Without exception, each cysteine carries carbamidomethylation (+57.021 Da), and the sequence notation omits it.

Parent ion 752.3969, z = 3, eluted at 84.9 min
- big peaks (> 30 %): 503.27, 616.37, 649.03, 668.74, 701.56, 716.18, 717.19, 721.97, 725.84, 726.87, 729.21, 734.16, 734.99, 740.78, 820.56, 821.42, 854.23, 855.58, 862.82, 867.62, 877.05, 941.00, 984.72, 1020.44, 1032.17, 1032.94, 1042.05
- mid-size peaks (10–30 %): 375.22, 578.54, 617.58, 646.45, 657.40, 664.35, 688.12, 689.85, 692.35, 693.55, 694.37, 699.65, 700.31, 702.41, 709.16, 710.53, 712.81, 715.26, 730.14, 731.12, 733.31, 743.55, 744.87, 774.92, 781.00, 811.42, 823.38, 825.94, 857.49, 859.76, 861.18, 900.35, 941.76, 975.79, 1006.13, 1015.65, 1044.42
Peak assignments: {"y3 +SIR": 375.22, "y4 +Q": 503.27, "y5 +L": 616.37, "y6 +L": 729.21, "y7 +Q": 857.49, "y12^2": 701.56, "b12^2": 700.31, "b14^2 +QL": 820.56, "b15^2 +L": 877.05, "b16^2 +Q": 941.00, "b17^2 +S": 984.72}
Best hit: LNIRDLEPDACTQLLQSIR
Conf.: 50%
Close rivals: LNIRDLEPDACTQLIQSIR, probability 50%

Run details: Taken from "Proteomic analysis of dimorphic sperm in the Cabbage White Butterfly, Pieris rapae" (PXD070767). Organism: Pieris rapae rapae. The study characterizes the sperm proteome of the Cabbage White butterfly, comparing fertilizing eupyrene sperm with anucleate apyrene sperm. Sperm morphs were separated by panning from wild-caught adult males, pooled three males per biological replicate (six per morph), and analyzed label-free with technical replicates. Sample conditions: health: wild-caught adult male. Digestion was done with trypsin. The instrument in this experiment was Orbitrap Fusion Lumos; ions were fragmented by CID. Fragment masses are of low resolution, good to about 0.5 m/z.